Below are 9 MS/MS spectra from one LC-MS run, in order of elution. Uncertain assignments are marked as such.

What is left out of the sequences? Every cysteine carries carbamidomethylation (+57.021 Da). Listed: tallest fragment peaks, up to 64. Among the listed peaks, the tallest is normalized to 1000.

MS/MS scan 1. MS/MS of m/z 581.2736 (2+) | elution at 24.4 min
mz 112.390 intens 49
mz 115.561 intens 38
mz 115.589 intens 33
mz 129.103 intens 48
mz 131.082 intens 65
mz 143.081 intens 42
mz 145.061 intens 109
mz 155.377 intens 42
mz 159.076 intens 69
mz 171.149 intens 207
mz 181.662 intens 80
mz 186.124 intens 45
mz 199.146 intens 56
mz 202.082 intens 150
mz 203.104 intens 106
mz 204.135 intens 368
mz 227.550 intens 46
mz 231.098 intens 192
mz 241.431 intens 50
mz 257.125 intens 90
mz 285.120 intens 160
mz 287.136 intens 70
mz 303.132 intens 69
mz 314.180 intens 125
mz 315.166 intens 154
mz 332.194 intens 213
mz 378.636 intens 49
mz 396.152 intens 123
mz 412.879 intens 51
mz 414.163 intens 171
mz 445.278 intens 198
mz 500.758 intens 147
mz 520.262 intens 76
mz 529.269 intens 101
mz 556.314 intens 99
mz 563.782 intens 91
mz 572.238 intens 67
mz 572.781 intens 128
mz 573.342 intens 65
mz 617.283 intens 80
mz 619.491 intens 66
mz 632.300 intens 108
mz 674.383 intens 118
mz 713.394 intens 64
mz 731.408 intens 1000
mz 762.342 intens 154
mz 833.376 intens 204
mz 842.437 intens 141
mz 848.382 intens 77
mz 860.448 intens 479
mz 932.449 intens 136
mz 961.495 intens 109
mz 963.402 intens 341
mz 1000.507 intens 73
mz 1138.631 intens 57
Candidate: VVDTDGSEPSR
Confidence in the match: 65%
Runners-up: another sequence or form (confidence 35%)
Peak identities: [(171.149, "a2"), (199.146, "b2"), (632.300, "y6"), (848.382, "y8"), (963.402, "y9")]

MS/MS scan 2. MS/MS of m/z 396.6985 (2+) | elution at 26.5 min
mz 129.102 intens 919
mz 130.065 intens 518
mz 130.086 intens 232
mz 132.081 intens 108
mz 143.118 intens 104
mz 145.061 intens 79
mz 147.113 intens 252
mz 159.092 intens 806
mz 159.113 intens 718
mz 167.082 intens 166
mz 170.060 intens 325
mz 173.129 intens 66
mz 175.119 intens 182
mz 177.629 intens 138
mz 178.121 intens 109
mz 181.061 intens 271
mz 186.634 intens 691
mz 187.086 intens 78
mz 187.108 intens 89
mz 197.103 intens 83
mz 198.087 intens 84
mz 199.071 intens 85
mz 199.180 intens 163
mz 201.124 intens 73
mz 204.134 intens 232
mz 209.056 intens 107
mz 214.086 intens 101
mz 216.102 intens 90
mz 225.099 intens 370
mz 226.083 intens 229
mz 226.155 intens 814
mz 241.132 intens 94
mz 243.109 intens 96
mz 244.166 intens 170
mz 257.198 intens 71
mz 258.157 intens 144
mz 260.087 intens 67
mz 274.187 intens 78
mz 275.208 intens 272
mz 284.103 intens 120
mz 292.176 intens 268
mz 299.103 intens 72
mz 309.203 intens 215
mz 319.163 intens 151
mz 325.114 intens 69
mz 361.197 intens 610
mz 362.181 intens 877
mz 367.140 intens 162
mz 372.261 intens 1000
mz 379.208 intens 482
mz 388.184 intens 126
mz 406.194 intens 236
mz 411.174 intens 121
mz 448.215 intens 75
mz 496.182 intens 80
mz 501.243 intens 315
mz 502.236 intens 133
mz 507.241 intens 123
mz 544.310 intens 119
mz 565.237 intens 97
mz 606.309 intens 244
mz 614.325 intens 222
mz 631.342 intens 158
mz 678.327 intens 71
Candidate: WVGSSEK
Confidence in the match: 65%
Runners-up: another sequence or form (confidence 35%)
Peak identities: [(129.102, "y1-H2O"), (130.086, "y1-NH3"), (147.113, "y1"), (159.092, "immonium W"), (258.157, "a2"), (388.184, "precursor-NH3++"), (507.241, "y5"), (606.309, "y6")]

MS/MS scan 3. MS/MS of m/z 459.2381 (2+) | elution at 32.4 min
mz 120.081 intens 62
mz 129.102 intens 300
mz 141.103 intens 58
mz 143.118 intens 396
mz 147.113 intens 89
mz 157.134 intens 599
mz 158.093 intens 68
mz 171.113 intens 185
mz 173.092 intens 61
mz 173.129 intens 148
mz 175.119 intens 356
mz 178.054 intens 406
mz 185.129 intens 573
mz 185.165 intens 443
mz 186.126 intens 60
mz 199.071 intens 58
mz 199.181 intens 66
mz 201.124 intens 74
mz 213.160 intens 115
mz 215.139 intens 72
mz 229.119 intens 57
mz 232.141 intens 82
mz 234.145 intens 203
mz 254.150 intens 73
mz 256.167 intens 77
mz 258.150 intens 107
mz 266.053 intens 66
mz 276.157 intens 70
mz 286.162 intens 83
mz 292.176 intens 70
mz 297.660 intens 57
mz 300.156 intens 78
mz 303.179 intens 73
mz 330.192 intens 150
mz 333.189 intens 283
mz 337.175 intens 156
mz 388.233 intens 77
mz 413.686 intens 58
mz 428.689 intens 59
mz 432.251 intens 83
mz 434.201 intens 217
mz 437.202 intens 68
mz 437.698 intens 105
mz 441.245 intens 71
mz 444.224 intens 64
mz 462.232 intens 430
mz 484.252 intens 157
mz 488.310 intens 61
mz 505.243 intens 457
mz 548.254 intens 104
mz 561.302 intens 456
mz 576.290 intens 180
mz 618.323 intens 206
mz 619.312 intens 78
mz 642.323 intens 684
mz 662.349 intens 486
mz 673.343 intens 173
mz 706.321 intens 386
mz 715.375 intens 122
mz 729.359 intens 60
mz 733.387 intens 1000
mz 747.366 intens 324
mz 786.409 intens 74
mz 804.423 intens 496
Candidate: AVELAGSDR
Confidence in the match: 90%
Monoisotopic mass: 916.4614 Da; Intensity explained: 19%; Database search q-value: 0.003
Peak identities: [(143.118, "a2"), (158.093, "y1-NH3"), (171.113, "b2"), (175.119, "y1"), (300.156, "b3"), (434.201, "y4"), (505.243, "y5"), (618.323, "y6"), (729.359, "y7-H2O"), (747.366, "y7")]
Apparently also in the isolation window: LAATVEASR (2+, m/z 459.26): b2 185.129, b3 256.167, y3 333.189, y4 462.232, y5 561.302, y6 662.349, y7 733.387, y8 804.423

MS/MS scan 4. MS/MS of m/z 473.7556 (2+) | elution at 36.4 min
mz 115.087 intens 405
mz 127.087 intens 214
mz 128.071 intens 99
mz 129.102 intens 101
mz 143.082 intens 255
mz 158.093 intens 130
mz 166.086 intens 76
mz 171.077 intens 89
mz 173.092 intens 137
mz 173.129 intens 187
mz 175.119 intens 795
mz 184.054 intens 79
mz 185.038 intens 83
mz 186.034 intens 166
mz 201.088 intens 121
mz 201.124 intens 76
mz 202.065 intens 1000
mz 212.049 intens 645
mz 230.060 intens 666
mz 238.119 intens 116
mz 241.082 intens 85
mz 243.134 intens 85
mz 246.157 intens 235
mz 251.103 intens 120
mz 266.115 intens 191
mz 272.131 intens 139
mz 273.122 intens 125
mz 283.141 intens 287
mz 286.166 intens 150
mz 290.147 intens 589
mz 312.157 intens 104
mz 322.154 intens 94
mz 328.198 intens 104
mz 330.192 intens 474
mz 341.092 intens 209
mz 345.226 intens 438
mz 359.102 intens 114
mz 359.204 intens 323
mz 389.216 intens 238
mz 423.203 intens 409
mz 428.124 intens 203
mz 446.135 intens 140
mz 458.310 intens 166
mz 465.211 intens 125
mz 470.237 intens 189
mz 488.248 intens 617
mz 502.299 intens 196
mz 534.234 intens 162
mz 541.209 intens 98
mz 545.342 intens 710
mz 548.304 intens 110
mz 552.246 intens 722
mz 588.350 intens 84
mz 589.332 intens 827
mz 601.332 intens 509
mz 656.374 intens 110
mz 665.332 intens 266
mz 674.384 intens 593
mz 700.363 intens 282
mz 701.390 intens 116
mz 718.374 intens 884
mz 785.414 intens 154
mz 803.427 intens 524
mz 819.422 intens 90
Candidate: unidentified
Several fragments fit a peptide of similar m/z: AAEESIVAR (2+, m/z 473.25): b2 143.082, y1 175.119, y2 246.157, y3 345.226, y4 458.310, y5 545.342, y6 674.384, y7 803.427

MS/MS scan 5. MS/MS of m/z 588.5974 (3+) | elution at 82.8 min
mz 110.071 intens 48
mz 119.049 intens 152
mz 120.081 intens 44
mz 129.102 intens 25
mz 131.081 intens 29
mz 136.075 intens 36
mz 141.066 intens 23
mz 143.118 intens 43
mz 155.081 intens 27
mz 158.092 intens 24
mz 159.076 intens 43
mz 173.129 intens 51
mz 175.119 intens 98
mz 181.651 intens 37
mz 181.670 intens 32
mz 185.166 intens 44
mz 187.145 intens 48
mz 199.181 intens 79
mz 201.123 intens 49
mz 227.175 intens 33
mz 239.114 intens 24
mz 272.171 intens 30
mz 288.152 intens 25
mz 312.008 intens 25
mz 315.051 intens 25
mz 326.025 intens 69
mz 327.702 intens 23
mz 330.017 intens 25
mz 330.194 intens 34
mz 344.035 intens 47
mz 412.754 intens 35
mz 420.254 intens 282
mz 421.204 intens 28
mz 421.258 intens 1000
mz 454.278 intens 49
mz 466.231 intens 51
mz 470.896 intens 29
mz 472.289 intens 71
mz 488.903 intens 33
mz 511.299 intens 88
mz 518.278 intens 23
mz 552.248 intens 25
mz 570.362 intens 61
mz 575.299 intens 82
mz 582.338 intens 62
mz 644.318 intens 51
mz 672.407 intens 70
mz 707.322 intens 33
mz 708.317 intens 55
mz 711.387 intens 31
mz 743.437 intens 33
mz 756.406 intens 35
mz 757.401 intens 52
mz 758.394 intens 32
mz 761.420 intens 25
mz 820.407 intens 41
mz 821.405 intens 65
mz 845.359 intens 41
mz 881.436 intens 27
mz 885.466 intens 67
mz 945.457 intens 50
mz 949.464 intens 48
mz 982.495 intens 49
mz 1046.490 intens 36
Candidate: no peptide assigned

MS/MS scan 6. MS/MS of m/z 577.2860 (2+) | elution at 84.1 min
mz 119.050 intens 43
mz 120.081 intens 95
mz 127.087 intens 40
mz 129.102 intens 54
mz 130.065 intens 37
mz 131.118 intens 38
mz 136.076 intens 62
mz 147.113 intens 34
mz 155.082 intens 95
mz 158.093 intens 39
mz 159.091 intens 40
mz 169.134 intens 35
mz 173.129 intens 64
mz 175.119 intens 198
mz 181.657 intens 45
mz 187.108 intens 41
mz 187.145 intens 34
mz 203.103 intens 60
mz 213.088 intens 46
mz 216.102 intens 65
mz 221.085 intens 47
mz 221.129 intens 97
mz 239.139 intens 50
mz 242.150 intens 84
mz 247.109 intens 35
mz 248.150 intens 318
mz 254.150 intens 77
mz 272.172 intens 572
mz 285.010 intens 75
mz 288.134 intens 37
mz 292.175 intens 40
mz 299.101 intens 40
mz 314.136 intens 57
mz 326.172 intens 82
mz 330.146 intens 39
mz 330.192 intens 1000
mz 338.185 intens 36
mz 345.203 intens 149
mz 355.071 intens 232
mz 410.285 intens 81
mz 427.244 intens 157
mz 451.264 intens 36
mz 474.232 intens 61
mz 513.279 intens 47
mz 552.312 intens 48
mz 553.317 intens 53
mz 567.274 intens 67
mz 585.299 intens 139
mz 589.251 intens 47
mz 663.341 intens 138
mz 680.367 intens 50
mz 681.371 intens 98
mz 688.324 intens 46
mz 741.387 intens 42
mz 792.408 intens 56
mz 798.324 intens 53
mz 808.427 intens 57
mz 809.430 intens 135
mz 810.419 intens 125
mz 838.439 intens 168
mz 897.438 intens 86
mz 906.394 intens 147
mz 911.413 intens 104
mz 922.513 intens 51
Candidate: WEPGVPTDPR
Confidence in the match: 80%
Runners-up: another sequence or form (confidence 20%)
Peak identities: [(158.093, "y1-NH3"), (159.091, "immonium W"), (175.119, "y1"), (272.172, "y2"), (288.134, "a2"), (585.299, "y5"), (741.387, "y7"), (838.439, "y8")]
Apparently also in the isolation window: ETIQQTLYR (2+, m/z 576.31): y3 451.264, y4 552.312, y5 680.367, y6 808.427

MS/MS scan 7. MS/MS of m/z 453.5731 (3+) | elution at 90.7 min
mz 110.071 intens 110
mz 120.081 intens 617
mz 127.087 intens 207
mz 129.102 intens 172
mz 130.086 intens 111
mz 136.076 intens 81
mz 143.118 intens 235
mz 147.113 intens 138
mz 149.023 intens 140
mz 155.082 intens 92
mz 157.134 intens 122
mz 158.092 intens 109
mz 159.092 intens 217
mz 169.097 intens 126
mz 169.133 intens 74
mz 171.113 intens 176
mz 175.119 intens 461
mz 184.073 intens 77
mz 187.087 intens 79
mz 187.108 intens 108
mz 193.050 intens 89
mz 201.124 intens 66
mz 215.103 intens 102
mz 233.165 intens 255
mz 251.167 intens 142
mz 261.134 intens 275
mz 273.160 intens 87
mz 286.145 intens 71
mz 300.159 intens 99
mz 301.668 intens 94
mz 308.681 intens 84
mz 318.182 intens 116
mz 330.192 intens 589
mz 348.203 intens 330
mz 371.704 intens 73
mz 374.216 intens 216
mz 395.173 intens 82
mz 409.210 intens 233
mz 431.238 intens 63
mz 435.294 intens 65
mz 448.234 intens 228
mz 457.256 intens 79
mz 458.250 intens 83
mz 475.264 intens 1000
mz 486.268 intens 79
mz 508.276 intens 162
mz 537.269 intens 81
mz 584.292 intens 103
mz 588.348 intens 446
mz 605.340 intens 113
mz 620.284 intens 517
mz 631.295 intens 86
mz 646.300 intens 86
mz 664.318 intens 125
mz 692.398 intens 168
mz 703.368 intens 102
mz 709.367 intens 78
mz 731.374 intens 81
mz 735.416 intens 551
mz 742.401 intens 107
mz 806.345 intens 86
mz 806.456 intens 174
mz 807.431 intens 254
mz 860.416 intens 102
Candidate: unassigned
Several fragments fit a peptide of similar m/z: VAFITGAAR (2+, m/z 453.26): b2 171.113, y1 175.119, b3 318.182, y4 374.216, y5 475.264, y6 588.348, y7 735.416, y8 806.456

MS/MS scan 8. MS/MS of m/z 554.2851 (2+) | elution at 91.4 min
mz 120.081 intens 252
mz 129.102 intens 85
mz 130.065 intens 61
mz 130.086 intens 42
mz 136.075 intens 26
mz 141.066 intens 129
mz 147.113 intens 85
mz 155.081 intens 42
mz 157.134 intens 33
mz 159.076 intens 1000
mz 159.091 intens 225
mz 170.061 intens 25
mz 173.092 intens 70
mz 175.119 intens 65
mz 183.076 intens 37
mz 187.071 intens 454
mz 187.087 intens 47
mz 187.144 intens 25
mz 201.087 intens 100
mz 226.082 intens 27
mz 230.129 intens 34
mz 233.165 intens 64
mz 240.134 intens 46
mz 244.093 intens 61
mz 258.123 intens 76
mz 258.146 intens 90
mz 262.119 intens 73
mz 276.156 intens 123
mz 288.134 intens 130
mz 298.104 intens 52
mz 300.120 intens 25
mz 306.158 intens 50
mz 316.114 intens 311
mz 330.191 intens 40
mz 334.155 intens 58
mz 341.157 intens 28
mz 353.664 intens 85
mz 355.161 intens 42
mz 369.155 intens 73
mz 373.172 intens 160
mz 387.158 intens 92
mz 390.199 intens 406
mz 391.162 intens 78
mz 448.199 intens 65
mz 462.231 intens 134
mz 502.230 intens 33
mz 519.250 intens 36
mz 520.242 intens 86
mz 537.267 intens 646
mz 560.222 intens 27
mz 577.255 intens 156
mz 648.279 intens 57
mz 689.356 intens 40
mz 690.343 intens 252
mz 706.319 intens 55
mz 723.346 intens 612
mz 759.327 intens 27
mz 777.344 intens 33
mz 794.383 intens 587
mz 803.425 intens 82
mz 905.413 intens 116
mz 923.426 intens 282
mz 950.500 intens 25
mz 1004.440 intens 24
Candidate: no confident match

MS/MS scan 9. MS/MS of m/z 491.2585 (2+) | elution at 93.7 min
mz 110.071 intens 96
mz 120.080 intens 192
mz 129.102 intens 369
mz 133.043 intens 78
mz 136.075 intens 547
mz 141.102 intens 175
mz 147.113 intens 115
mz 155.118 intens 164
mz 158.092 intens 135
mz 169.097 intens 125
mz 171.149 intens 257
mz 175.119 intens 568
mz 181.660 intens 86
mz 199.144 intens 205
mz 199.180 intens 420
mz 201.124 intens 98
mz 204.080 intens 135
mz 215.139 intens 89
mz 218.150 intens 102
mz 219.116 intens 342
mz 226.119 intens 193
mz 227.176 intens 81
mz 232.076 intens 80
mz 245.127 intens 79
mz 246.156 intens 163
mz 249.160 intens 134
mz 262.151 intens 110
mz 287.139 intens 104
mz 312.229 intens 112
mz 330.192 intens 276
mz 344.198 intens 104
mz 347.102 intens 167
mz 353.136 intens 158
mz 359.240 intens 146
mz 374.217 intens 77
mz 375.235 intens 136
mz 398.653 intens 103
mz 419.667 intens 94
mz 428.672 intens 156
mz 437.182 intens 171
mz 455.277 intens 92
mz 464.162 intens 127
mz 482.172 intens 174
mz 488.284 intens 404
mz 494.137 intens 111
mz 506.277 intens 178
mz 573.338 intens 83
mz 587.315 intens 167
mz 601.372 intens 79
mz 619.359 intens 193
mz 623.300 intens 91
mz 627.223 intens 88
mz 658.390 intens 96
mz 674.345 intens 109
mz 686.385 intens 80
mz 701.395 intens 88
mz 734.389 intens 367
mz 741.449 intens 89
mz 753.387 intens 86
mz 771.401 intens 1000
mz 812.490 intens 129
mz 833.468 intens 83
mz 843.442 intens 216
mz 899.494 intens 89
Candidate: DIHQLEAR
Confidence in the match: 20%
Runners-up: GADIEHLAR (confidence 15%); another sequence or form (confidence 65%)
The fragments do not clearly separate these candidates.
Peak identities (first sequence): [(110.071, "immonium H"), (158.092, "y1-NH3"), (175.119, "y1"), (201.124, "a2"), (246.156, "y2"), (488.284, "y4"), (753.387, "y6")]
Apparently also in the isolation window: M[Oxidation]VDLMISR (2+, m/z 490.75): y2 262.151, y3 375.235, y4 506.277, y5 619.359, y6 734.389

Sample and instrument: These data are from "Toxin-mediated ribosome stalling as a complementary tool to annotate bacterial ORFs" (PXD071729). Organism: Mycobacterium tuberculosis H37Rv. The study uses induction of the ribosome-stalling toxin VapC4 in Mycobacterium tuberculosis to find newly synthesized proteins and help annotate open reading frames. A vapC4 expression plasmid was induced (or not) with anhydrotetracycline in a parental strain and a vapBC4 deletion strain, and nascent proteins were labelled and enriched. Digestion of the proteins employed trypsin. MS instrument: Orbitrap Eclipse.